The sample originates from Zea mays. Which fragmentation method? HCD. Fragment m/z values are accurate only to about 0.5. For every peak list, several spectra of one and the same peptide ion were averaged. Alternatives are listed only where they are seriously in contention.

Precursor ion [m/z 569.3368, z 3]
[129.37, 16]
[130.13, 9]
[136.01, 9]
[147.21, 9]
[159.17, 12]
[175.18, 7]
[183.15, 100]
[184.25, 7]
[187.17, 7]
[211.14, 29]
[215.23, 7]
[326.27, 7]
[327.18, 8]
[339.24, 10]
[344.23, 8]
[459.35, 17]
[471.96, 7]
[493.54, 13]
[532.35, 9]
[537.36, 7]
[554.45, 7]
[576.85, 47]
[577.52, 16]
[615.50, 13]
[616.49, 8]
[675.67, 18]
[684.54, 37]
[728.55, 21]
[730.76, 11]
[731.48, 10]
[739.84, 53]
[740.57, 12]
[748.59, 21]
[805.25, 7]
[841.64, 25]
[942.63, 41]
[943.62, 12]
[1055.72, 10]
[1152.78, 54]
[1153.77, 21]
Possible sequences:
#1 PIQGGTPLTLLRPAGSK | 99%
PTMs: none; Elemental formula: C76H132N22O22; Matched intensity: 70%; Order not shown by the fragments: G4-T6, P13-S16
Marked peaks: 147.21 -> y1+, 183.15 -> a2+, 211.14 -> b2+, 326.27 -> b7++, 339.24 -> b3+, 344.23 -> y4-H2O+, 459.35 -> y5+, 471.96 -> y9++, 554.45 -> b6+, 576.85 -> y11++, 615.50 -> y6+, 675.67 -> y14-H2O++, 684.54 -> y14++, 728.55 -> y7+, 748.59 -> y15++, 805.25 -> y16++, 841.64 -> y8+, 942.63 -> y9+, 943.62 -> y9+ iso1, 1055.72 -> y10+, 1152.78 -> y11+, 1153.77 -> y11+ iso1